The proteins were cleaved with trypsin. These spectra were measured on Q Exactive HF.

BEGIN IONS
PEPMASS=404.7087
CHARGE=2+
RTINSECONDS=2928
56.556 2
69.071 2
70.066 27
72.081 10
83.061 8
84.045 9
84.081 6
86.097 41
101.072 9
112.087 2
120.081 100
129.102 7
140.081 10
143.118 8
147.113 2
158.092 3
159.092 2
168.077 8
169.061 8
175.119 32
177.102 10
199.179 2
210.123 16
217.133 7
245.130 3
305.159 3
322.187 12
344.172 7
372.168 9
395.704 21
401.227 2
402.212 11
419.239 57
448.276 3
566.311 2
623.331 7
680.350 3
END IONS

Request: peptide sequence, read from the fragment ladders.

Precursor (2+) at m/z 404.7087: neutral mass 807.403 Da.

Reading the y ions from the C-terminus, with water plus a proton (19.018) as the start:
y1 175.119: +156.101 = R
y2 322.187: +147.068 = F
y3 419.239: +97.052 = P
y4 566.311: +147.072 = F
y5 623.331: +57.020 = G
y6 680.350: +57.019 = G
The last y ion falls 128.06 short of MH+, which corresponds to Q

We match the spectrum to QGGFPFR, calculated mass 807.403 Da.

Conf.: very strong
Explained peaks: 70.066 -> imm. P, 84.045 -> imm. Q-17, 101.072 -> a1, 112.087 -> imm. R-17, 120.081 -> imm. F, 158.092 -> a2, 168.077 -> b2-18, 169.061 -> b2-17, 175.119 -> y1, 217.133 -> internal FP-28, 245.130 -> internal FP, 305.159 -> y2-17, 322.187 -> y2, 372.168 -> b4-18, 395.704 -> p-18(2+), 401.227 -> y3-18, 402.212 -> y3-17, 419.239 -> y3, 566.311 -> y4, 623.331 -> y5, 680.350 -> y6